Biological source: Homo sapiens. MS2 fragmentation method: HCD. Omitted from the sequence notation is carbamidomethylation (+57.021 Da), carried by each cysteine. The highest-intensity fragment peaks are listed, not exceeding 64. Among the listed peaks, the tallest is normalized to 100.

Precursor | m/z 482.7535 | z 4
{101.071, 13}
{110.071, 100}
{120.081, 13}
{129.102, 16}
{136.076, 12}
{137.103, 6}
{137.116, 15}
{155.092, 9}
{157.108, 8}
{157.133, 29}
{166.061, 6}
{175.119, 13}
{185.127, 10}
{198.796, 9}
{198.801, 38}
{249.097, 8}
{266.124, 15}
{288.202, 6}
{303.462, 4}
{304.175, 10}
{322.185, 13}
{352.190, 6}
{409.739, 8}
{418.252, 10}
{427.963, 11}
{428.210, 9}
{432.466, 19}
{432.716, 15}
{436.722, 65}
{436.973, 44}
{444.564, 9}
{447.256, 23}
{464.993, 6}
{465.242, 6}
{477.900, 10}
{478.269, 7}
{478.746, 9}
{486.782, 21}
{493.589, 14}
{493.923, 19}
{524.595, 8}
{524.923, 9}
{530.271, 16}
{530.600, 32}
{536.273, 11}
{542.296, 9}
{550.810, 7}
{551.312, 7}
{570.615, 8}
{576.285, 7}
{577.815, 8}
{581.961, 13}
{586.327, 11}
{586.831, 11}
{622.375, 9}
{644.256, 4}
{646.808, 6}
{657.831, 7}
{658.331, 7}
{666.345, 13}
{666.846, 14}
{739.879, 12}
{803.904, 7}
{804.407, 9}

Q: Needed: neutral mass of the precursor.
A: 1926.985 Da, found by subtracting 1.00728 from the m/z and multiplying the difference by 4.

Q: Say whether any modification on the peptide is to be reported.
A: No, there is none to report.

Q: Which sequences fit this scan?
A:
  ALHQFCAQHGRPPRPR (prob. 0.99)

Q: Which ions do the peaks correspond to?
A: 175.12 = y1+ | 622.38 = y5+ | 418.25 = y7++ | 486.78 = y8++ | 550.81 = y9++ | 586.33 = y10++ | 666.35 = y11++ | 444.56 = y11+++ | 739.88 = y12++ | 493.59 = y12+++ | 803.90 = y13++ | 536.27 = y13+++ | 581.96 = y14+++ | 436.72 = y14++++ | 464.99 = y15++++ | 185.13 = b2+ | 322.19 = b3+ | 157.11 = y1-H2O+ | 409.74 = y7-NH3++ | 478.27 = y8-NH3++ | 542.30 = y9-NH3++ | 577.82 = y10-NH3++ | 657.83 = y11-NH3++ | 304.18 = b3-H2O+ | 157.13 = a2+ | 101.07 = imm(Q) | 110.07 = imm(H) | 120.08 = imm(F) | 436.97 = y14++++ isotope | 465.24 = y15++++ isotope | 493.92 = y12+++ isotope | 551.31 = y9++ isotope | 586.83 = y10++ isotope | 658.33 = y11-NH3++ isotope | 666.85 = y11++ isotope | 804.41 = y13++ isotope